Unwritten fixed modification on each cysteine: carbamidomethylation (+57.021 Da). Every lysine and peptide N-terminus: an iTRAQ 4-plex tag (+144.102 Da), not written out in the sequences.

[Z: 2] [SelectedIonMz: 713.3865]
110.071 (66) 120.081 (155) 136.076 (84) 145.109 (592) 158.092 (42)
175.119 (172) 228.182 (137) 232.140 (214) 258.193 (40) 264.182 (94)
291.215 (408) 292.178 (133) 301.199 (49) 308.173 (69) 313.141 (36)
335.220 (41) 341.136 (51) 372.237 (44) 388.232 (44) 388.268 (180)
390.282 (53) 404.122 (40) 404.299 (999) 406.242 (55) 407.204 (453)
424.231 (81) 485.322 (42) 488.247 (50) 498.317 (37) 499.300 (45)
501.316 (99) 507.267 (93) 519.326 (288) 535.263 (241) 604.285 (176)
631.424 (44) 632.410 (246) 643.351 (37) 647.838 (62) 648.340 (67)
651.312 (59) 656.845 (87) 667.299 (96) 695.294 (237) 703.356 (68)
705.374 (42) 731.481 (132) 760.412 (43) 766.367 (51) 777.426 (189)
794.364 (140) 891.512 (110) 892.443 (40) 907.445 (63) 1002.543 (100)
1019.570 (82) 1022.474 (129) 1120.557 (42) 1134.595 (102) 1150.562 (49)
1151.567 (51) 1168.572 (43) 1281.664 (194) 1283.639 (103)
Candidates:
1. FDQCVLDKL: almost certain
Mods: only the fixed ones; Molecular formula: C58[13C]6H104N14[15N]2O18S; Monoisotopic mass: 1424.7577 Da; Precursor error: +0.5 ppm; Explained intensity: 60%; Cleavages seen: 8 of 8; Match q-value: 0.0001; Organism: Mus musculus; Specificity: one end was not made by the enzyme; Order not fixed by the main ion series: none
Explained peaks: 120.081 -> F immonium, 145.109 -> intact tag, 264.182 -> a1, 292.178 -> b1, 388.232 -> int. DK, 404.122 -> int. DQC, 404.299 -> y2, 407.204 -> b2, 501.316 -> y3-H2O, 507.267 -> a3, 519.326 -> y3, 535.263 -> b3, 632.410 -> y4, 647.838 -> b8^2, 648.340 -> b8^2 13C, 667.299 -> a4, 695.294 -> b4, 731.481 -> y5, 766.367 -> a5, 794.364 -> b5, 891.512 -> y6, 907.445 -> b6, 1002.543 -> y7-NH3, 1019.570 -> y7, 1022.474 -> b7, 1134.595 -> y8

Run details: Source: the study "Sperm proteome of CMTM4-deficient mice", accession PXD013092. The sample under study is from Mus musculus. Sample details: material: sperm; itraq mix: Cmtm4 knockout and wild type. For digestion, trypsin was used. MS instrument: Q Exactive.